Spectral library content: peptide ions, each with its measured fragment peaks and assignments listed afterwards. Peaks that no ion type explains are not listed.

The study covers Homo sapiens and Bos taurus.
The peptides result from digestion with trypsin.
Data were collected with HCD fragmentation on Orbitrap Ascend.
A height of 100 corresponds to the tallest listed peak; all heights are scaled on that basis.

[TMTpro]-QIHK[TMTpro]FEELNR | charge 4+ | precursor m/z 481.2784
BEGIN PEAKS
175.119 Th / 22 [y1]
305.212 Th / 39 [intact tag]
342.208 Th / 39 [b3²⁺]
372.573 Th / 37 [b4³⁺]
402.239 Th / 15 [y3]
433.268 Th / 77 [b1]
464.616 Th / 11 [b6³⁺]
476.779 Th / 18 [precursor-H2O⁴⁺]
518.354 Th / 15 [a2]
531.273 Th / 21 [y4]
546.350 Th / 85 [b2]
620.355 Th / 56 [y7²⁺]
660.337 Th / 30 [y5]
688.870 Th / 30 [y8²⁺]
807.408 Th / 100 [y6]
1221.694 Th / 17 [y7-H2O]
END PEAKS
Assignment confidence: 0.99

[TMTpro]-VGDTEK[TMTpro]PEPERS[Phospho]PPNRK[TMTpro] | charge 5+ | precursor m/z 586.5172
BEGIN PEAKS
305.212 Th / 32 [intact tag]
404.279 Th / 12 [b1]
449.772 Th / 5 [y5-NH3²⁺]
451.317 Th / 14 [y1]
458.285 Th / 100 [y5²⁺]
461.299 Th / 6 [b2]
488.923 Th / 17 [y9³⁺]
566.922 Th / 38 [precursor-H3PO4⁵⁺]
567.122 Th / 46 [precursor-H3PO4⁵⁺+i]
567.322 Th / 22 [precursor-H3PO4⁵⁺+2i]
576.327 Th / 25 [b3]
583.117 Th / 10 [precursor-NH3⁵⁺]
583.320 Th / 5 [precursor-NH3⁵⁺+i]
619.862 Th / 25 [b6²⁺]
672.005 Th / 5 [b12³⁺]
677.373 Th / 9 [b4]
732.909 Th / 22 [b8²⁺]
760.446 Th / 20 [internal-TEK[TMTpro]P]
796.939 Th / 9 [y11-H3PO4²⁺]
806.417 Th / 13 [b5]
845.930 Th / 7 [y11²⁺]
915.566 Th / 4 [y5]
END PEAKS
Assignment confidence: 0.99